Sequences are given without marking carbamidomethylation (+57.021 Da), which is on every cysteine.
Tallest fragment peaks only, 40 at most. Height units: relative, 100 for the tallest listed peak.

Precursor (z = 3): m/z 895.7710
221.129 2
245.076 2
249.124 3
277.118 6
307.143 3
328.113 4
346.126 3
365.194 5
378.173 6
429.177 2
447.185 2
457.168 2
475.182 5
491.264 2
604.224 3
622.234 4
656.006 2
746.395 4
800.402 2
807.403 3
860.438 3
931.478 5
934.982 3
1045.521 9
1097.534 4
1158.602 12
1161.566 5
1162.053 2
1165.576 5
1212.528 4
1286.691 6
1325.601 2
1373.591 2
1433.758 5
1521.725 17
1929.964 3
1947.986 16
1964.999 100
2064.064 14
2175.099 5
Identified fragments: {"int. TF-CO": 221.13, "b2+": 245.08, "int. TF": 249.12, "int. FE": 277.12, "b3-H2O+": 328.11, "b3+": 346.13, "y6-NH3++": 365.19, "b4-H2O+": 475.18, "y4-NH3+": 491.26, "b5-H2O+": 604.22, "b5+": 622.23, "y6+": 746.40, "y7+": 860.44, "y8+": 931.48, "y9+": 1045.52, "y10+": 1158.60, "y20-H2O++": 1161.57, "b21-H2O++": 1165.58, "y11+": 1286.69, "y12+": 1433.76, "y17-NH3+": 1947.99, "y17+": 1965.00, "y18+": 2064.06, "y19-H2O+": 2175.10}
Best candidate: EDTFEVPGTEFFKLNANHTGLYR
ID confidence: confident
Mods: none
Error: +1.5 ppm
Share of listed intensity explained: 79%
Protein: Aminopeptidase (SMACR_00380, A0A8S8ZP02)
Position in protein: 621-643
Organism: Sordaria macrospora
Measured neutral mass: 2684.291 Da
Residues the ladder does not order: E1-D2, F4-E5, P7-F11, H18-R23

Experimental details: The specimen is from Sordaria macrospora. Mycelium ground in liquid nitrogen, buffer extraction, ethanol precipitation, trypsin or GluC digestion; fractionated peptides on Ultimate 3000 nanoLC with Q Exactive HF, or unfractionated on Orbitrap Fusion Lumos for label-free quantification and PRM; PEAKS searches. Digested with trypsin.